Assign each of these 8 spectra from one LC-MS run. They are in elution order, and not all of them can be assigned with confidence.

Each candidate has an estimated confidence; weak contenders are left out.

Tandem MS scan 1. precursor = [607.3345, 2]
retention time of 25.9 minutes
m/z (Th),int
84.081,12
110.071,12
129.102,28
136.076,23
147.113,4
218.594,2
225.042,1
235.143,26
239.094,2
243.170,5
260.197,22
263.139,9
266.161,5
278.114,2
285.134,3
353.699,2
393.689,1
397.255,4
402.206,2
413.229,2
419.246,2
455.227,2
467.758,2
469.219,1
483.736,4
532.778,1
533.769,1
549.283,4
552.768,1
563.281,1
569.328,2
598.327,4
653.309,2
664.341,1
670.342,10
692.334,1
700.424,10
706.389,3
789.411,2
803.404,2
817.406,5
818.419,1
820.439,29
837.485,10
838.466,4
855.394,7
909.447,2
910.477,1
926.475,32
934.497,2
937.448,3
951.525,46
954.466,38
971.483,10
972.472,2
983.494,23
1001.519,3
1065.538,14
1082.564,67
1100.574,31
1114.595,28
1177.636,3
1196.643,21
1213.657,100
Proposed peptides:
- VYNHRFHKI [near certain]
Precursor mass error: +2.3 ppm | Observed mass: 1212.654 Da | Order not fixed by the main ion series: none
Fragment matches:
ion	m/z
immonium K-NH3	84.081
immonium H	110.071
immonium Y	136.076
a2	235.143
y2-NH3	243.170
y2	260.197
b2	263.139
HK internal	266.161
YN internal	278.114
FH internal	285.134
y3	397.255
FHK internal	413.229
y6^2	419.246
y7-NH3^2	467.758
b8-H2O^2	532.778
y8-NH3^2	549.283
RFHK internal	569.328
prec-H2O^2	598.327
b5-NH3	653.309
b5	670.342
y5	700.424
a6	789.411
b6	817.406
y6	837.485
a7	926.475
y7-NH3	934.497
b7-NH3	937.448
y7	951.525
b7	954.466
b8-NH3	1065.538
b8	1082.564
y8	1114.595
prec	1213.657

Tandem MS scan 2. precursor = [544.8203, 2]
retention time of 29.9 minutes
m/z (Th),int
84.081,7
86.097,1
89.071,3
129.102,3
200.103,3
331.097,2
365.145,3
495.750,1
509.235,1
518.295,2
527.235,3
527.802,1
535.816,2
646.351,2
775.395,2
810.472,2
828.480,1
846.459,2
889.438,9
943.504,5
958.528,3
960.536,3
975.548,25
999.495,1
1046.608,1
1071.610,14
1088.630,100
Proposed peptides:
- KPSGQRRFL [very likely]
Precursor mass error: +0.9 ppm | Observed mass: 1087.626 Da | Order not fixed by the main ion series: P2-R7, F8-L9
Fragment matches:
ion	m/z
immonium K-NH3	84.081
immonium L/I	86.097
prec-H2O^2	535.816
b7	810.472
y7-NH3	846.459
y8-NH3	943.504
y8	960.536
prec	1088.630

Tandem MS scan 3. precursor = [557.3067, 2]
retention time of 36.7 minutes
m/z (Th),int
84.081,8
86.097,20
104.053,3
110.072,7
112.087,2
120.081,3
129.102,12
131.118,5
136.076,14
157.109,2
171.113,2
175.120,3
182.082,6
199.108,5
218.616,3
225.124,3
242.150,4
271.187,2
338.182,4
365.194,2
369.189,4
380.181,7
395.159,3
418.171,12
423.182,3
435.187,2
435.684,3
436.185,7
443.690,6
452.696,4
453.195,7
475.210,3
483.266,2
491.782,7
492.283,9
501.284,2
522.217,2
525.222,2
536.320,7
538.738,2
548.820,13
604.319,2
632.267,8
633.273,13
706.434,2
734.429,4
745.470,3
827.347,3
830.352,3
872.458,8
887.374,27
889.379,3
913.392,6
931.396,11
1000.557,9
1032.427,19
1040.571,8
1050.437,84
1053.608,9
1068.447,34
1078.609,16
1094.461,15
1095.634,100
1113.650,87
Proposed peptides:
- IQKNLHPTY [toss-up]
Observed mass: 1112.599 Da
Fragment matches:
ion	m/z
immonium K-NH3	84.081
immonium L/I	86.097
immonium H	110.072
immonium Y	136.076
y1	182.082
b2-NH3	225.124
b2	242.150
y3	380.181
a6	706.434
b6	734.429
y7	872.458

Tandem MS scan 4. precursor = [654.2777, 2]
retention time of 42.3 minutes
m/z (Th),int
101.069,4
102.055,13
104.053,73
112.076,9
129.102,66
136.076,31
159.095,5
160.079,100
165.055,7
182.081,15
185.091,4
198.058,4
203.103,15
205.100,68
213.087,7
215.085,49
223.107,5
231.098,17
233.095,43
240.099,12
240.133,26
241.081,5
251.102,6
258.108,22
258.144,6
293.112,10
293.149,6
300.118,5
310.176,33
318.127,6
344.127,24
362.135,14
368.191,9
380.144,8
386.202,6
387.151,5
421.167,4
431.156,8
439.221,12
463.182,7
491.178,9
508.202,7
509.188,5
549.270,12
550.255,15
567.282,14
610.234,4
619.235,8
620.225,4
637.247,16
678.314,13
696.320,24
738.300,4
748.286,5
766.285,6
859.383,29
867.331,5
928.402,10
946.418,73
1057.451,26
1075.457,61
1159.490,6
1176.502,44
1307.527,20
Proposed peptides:
- MTESYEQEKY [near certain]
Precursor mass error: +1.6 ppm | Observed mass: 1306.541 Da | Order not fixed by the main ion series: none
Fragment matches:
ion	m/z
immonium Q	101.069
immonium E	102.055
immonium M	104.053
immonium Y	136.076
y1	182.081
TE-CO internal	203.103
a2	205.100
TE-H2O internal	213.087
b2-H2O	215.085
SY-CO internal	223.107
TE internal	231.098
b2	233.095
EQ-H2O internal	240.099
EK-H2O internal	240.133
SY internal	251.102
EQ internal	258.108
EK internal	258.144
YE internal	293.112
y2-NH3	293.149
TES-H2O internal	300.118
y2	310.176
TES internal	318.127
b3-H2O	344.127
b3	362.135
QEK-H2O internal	368.191
ESY internal	380.144
QEK internal	386.202
EQE internal	387.151
b4-H2O	431.156
y3	439.221
SYEQ internal	508.202
ESYE internal	509.188
y4-H2O	549.270
y4-NH3	550.255
y4	567.282
y5-H2O	678.314
y5	696.320
y6	859.383
y7-H2O	928.402
y7	946.418
y8-H2O	1057.451
y8	1075.457
y9	1176.502

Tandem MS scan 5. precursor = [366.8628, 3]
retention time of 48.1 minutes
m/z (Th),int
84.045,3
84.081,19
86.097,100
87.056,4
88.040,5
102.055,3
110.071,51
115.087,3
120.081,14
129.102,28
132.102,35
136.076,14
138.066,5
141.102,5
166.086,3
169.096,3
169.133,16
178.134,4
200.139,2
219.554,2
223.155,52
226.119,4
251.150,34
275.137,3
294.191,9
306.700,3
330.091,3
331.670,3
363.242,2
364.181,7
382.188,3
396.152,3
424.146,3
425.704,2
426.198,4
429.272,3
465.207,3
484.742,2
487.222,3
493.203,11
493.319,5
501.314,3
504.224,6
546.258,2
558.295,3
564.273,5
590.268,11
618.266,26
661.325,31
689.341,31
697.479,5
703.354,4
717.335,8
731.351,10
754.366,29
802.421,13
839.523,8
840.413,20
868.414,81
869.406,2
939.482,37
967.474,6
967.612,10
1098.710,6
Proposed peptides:
- HIMSERNVL [near certain]
Precursor mass error: +1.3 ppm | Observed mass: 1097.567 Da | Order not fixed by the main ion series: H1-I2, S4-E5
Fragment matches:
ion	m/z
immonium E-H2O	84.045
immonium L/I	86.097
immonium N	87.056
immonium E	102.055
immonium H	110.071
y1	132.102
a2	223.155
b2	251.150
b3-H2O	364.181
b3	382.188
b7-H2O^2	425.704
b7-NH3^2	426.198
SERN internal	487.222
y4	501.314
MSER internal	504.224
b6	754.366
a7	840.413
b7	868.414
a8	939.482
b8	967.474

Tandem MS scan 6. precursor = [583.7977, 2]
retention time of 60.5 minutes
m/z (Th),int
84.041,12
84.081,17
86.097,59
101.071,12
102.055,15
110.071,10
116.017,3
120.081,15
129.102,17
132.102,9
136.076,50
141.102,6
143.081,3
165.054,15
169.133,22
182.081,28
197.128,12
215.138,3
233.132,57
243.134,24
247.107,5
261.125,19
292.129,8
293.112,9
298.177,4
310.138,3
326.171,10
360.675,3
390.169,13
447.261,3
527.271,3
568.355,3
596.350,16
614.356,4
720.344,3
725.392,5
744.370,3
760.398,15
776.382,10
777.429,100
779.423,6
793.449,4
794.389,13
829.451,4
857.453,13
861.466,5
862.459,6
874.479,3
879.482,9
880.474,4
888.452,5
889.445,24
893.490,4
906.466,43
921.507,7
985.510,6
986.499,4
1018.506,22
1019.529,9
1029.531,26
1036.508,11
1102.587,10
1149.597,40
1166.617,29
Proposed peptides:
- M[+15.9949]IEPRTLQY [near certain]
Precursor mass error: +0.6 ppm | Observed mass: 1165.581 Da | Order not fixed by the main ion series: M1-I2, P4-T6
Fragment matches:
ion	m/z
immonium L/I	86.097
immonium Q	101.071
immonium E	102.055
immonium Y	136.076
y1	182.081
b2-CH4SO	197.128
TL internal	215.138
a2	233.132
IE internal	243.134
b2	261.125
y2-H2O	292.129
y2-NH3	293.112
y2	310.138
b3-CH4SO	326.171
b3	390.169
PRTLQ internal	596.350
b6	744.370
y6-NH3	760.398
y6	777.429
b7	857.453
y7-H2O	888.452
y7-NH3	889.445
y7	906.466
b8-CH4SO	921.507
b8	985.510

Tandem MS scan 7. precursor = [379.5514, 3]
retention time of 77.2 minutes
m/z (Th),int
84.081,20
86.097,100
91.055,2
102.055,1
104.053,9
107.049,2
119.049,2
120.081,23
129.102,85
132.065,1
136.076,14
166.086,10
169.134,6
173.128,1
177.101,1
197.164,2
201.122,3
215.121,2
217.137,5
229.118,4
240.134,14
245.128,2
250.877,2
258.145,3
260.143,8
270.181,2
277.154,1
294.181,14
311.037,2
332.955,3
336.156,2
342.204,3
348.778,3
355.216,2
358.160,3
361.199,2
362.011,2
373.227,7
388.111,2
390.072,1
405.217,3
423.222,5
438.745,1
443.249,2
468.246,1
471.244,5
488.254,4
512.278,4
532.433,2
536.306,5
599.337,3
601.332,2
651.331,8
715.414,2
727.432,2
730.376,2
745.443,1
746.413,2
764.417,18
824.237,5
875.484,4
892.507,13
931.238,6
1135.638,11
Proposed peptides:
- IMKIDIEKF [near certain]
Precursor mass error: +1.1 ppm | Observed mass: 1135.632 Da | Order not fixed by the main ion series: none
Fragment matches:
ion	m/z
immonium K-NH3	84.081
immonium L/I	86.097
immonium E	102.055
immonium M	104.053
immonium F	120.081
y1	166.086
ID-CO internal	201.122
a2	217.137
ID internal	229.118
EK-H2O internal	240.134
b2	245.128
EK internal	258.145
y4-NH3^2	260.143
y2-NH3	277.154
y2	294.181
IDI internal	342.204
b3-H2O	355.216
DIE internal	358.160
b3	373.227
y3-H2O	405.217
y3	423.222
IDIE internal	471.244
MKID internal	488.254
y8^2	512.278
y4	536.306
b5	601.332
y5	651.331
y6-H2O	746.413
y6	764.417
y7-NH3	875.484
y7	892.507

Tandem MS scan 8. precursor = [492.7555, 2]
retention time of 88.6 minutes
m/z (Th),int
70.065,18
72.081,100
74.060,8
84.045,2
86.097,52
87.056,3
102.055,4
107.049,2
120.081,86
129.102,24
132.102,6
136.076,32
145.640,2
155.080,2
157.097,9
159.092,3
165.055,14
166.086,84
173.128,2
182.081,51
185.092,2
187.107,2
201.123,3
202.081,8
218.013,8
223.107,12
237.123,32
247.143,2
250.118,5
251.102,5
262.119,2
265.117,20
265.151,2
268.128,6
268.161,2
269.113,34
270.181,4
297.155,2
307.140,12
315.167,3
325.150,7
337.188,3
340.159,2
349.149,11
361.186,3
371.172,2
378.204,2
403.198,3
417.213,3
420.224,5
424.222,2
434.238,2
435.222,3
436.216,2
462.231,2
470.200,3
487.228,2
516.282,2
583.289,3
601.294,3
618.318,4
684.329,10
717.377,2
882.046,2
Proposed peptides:
- TYIGPSTVF [very likely]
Precursor mass error: +0.0 ppm | Observed mass: 983.496 Da | Order not fixed by the main ion series: T1-Y2, P5-T7
Fragment matches:
ion	m/z
immonium P	70.065
immonium V	72.081
a1	74.060
immonium L/I	86.097
immonium F	120.081
immonium Y	136.076
GP internal	155.080
PS-CO internal	157.097
y1	166.086
TV-CO internal	173.128
PS internal	185.092
TV internal	201.123
a2	237.123
y2-H2O	247.143
b2	265.117
y2	265.151
b3	378.204
b4-H2O	417.213
b4	435.222
b6-H2O	601.294

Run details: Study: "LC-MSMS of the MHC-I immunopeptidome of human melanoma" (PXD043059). The sample was obtained from Homo sapiens. Sample conditions: extract: MHC class I immunoprecipitated peptides. Note that the peptides were measured with no protease digestion. Source instrument: orbitrap.